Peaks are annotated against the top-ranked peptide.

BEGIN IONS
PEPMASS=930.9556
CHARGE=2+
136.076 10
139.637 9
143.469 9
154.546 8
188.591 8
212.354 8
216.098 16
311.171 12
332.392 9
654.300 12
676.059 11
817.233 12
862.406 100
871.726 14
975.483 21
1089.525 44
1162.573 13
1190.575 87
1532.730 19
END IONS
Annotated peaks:
- y8, 862.406
- y11, 1190.575
- y10, 1089.525
- y9, 975.483
- y14, 1532.730
- b2, 216.098
- b3-H2O, 311.171
- b6-NH3, 654.300
Ranking:
1. NTIDNLTNISENATNAR (confidence 90%)
Modified residues: none
Mass error: -0.4 ppm
Backbone bonds with an ion: 6 of 16
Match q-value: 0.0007
Protein: B-type flagellin (fliC, P72151)
Species: Pseudomonas aeruginosa

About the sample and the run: organism=Pseudomonas aeruginosa BWHPSA046. Experimental condition: strain: PAO1; material: total cell lysate; extract: streptavidin enrichment of desthiobiotin-clicked proteins. Protein cleavage by trypsin. Source instrument: Q Exactive Plus. Charge deconvolution was applied to those fragments whose charge was readable.